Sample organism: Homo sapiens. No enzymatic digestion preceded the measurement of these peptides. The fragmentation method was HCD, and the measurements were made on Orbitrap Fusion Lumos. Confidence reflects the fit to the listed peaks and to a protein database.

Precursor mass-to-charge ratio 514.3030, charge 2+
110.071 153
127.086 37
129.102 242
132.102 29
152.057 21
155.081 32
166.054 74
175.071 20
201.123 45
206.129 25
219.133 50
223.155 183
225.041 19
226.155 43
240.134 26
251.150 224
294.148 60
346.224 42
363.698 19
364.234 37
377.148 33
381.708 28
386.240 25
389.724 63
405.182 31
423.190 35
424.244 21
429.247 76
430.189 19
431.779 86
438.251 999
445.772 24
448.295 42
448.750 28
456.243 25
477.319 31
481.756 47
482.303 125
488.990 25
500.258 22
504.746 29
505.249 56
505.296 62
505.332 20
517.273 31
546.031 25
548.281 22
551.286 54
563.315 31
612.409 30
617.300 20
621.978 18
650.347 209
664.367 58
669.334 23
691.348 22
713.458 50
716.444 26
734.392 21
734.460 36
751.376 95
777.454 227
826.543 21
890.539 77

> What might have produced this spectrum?
#1 HLLLKEKM(+15.99), almost certain

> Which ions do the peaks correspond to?
110.071 = imm. H; 166.054 = y1+; 223.155 = a2+; 251.150 = b2+; 294.148 = y2+; 346.224 = b3-H2O+; 364.234 = b3+; 386.240 = int. KEK; 405.182 = y3-H2O+; 423.190 = y3+; 431.779 = b7++; 445.772 = y7++; 477.319 = b4+; 482.303 = precursor-CH4SO++; 505.296 = precursor-H2O++; 551.286 = y4+; 664.367 = y5+; 713.458 = y6-CH4SO+; 716.444 = b6-H2O+; 734.460 = b6+; 777.454 = y6+; 826.543 = y7-CH4SO+; 890.539 = y7+